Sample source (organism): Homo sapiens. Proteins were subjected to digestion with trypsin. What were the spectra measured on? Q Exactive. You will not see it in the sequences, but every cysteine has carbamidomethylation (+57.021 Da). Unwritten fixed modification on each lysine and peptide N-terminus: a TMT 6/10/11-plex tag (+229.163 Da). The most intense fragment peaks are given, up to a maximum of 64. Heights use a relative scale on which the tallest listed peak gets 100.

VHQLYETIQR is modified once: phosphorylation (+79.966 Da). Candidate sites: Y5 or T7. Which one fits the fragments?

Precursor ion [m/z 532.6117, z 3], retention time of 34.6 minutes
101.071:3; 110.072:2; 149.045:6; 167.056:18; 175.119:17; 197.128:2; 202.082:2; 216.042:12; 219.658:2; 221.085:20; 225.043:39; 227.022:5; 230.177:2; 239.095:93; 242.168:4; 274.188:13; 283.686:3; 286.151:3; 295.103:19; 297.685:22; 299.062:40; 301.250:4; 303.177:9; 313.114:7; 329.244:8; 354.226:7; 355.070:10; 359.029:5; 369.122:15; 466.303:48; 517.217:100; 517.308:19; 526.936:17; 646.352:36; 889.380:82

The peptide is VHQLY(+79.97)ETIQR; the site is Y5. With the modification on Y5 there is a fit to y4 at 517.308 and y5 at 646.352; with it on T7 there is not.

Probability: 99%
Explained peaks: 101.071 (imm. Q); 110.072 (imm. H); 175.119 (y1); 216.042 (imm. Y(ph)); 286.151 (y2-17); 297.685 (b3^2+); 303.177 (y2); 329.244 (b1); 354.226 (b4^2+); 466.303 (b2); 517.308 (y4); 526.936 (precursor-17^3+); 646.352 (y5); 889.380 (y6)